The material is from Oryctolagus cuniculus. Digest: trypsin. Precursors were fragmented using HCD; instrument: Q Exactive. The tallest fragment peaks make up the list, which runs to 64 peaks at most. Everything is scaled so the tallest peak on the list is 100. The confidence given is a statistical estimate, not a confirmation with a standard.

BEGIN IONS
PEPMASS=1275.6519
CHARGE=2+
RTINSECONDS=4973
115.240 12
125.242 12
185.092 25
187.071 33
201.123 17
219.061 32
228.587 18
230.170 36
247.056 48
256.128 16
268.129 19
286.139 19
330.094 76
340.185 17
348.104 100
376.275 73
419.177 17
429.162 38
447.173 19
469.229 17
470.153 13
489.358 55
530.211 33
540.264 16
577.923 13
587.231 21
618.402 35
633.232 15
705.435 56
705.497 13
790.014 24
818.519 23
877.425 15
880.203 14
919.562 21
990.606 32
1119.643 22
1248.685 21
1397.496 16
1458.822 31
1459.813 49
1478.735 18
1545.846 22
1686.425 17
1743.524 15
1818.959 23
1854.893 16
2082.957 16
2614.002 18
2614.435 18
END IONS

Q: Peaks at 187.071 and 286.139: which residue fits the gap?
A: Here the gap is 99.068, a match for valine (V) with its residue mass of 99.068.

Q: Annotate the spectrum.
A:
ion	m/z
y(1)+ +K(tmt)	376.275
y(2)+ +L	489.358
y(3)+ +E	618.402
y(4)+ +S	705.435
y(5)+ +L	818.519
y(6)+ +T	919.562
y(7)+ +A	990.606
y(8)+ +E	1119.643
y(9)+ +E	1248.685
y(11)+ +PL	1458.822
y(12)+ +S	1545.846
b(2)+ +GE	187.071
b(3)+ +V	286.139
b(6)+ +PC(mmts)T	633.232
b(3)-H2O+	268.129
int. ASP	256.128
int. PC(mmts)T-H2O	330.094
int. PLE	340.185
int. PC(mmts)T	348.104
int. VPC(mmts)T	447.173
int. PLEE	469.229
int. PLEEA	540.264
tag ion	230.170
y(11)+ isotope	1459.813

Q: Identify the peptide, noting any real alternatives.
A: GEVPC(mmts)TVTTASPLEEATLSELK(tmt) (confidence 99%)

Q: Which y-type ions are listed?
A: y1, y2, y3, y4, y5, y6, y7, y8, y9, y11 and y12.